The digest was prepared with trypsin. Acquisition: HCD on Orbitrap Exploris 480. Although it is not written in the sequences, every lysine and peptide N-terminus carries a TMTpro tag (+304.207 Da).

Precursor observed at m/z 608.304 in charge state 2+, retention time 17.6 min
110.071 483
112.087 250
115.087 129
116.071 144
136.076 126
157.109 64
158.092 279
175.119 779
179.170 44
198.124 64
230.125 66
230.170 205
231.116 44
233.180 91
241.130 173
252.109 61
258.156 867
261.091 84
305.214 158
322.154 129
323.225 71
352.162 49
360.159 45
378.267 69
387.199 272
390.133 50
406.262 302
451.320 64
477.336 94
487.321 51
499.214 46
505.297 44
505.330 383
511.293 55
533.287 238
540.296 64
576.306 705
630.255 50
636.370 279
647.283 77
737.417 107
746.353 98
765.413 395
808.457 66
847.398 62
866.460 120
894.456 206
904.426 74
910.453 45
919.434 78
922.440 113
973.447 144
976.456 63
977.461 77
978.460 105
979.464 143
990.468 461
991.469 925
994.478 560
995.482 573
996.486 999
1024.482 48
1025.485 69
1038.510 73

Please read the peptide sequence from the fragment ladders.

For the precursor at m/z 608.304 in charge state 2+, the neutral mass is 1214.593 Da.

b ladder from the N-terminus, baseline proton = 1.007:
b1 406.262: +405.255 = T with the terminal +304.21
b2 505.330: +99.068 = V
b3 636.370: +131.040 = M
b4 765.413: +129.043 = E
b5 894.456: +129.043 = E
Remainder from the last b ion to MH+ minus water: 303.13 = tentatively M(+15.99) + R, order unknown

That gives TVMEE[303.13]; these steps do not settle the rest.

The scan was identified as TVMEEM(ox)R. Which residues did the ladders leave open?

303.13 = M(ox)R (calculated 303.137)
Its calculated mass is 1214.596 Da, and the precursor gives 1214.593.

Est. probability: 0.99
Matched peaks: 112.087: R-NH3 immonium; 157.109: y1-H2O+; 158.092: y1-NH3+; 175.119: y1+; 258.156: y2-CH4SO+; 305.214: cleaved tag; 322.154: y2+; 360.159: internal-VME; 378.267: a1+; 387.199: y3-CH4SO+; 390.133: internal-MEE; 406.262: b1+; 477.336: a2+; 487.321: b2-H2O+; 505.330: b2+; 576.306: p-CH4SO++; 636.370: b3+; 647.283: y5-CH4SO+; 737.417: a4+; 746.353: y6-CH4SO+; 765.413: b4+; 866.460: a5+; 894.456: b5+